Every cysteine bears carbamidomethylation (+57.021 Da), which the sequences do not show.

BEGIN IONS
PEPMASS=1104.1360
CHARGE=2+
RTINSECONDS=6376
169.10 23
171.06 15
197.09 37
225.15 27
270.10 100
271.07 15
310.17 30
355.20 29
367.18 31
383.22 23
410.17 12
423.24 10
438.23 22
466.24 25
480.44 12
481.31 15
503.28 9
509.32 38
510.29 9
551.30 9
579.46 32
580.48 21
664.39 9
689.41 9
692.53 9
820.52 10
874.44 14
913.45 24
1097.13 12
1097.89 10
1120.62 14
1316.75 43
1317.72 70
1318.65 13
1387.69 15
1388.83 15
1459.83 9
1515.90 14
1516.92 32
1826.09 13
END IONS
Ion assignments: 503.28 (y4), 689.41 (y6), 874.44 (y8), 1120.62 (y10), 1316.75 (y12), 1387.69 (y13), 1515.90 (y15), 913.45 (y18++), 171.06 (b2), 270.10 (b3), 383.22 (b4), 480.44 (b5), 579.46 (b6), 692.53 (b7), 820.52 (b9), 355.20 (a4), 551.30 (a6), 664.39 (a7), 1388.83 (y13 13C)
Hits:
  IGVIPVIGAAPVFVANGEGWLK (prob. 0.99)
Modified residues: none
Formula: C106H167N25O26
Precursor mass error: +2.7 ppm
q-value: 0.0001
Measured neutral mass: 2206.257 Da
Order taken from the database: I1-G2, G8-A9, P11-V12, F13-V14, A15-N16, G17-E18, G19-K22

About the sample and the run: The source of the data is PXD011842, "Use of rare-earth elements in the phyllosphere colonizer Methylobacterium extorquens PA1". In terms of species, the sample is from Methylorubrum extorquens PA1. Recorded for this sample: strain: PA1; material: bacterial cells; setting: in planta (Arabidopsis thaliana phyllosphere). Proteins were digested with trypsin. Which instrument and fragmentation? Orbitrap Fusion and HCD. The fragment scans are low resolution (about ±0.5 m/z).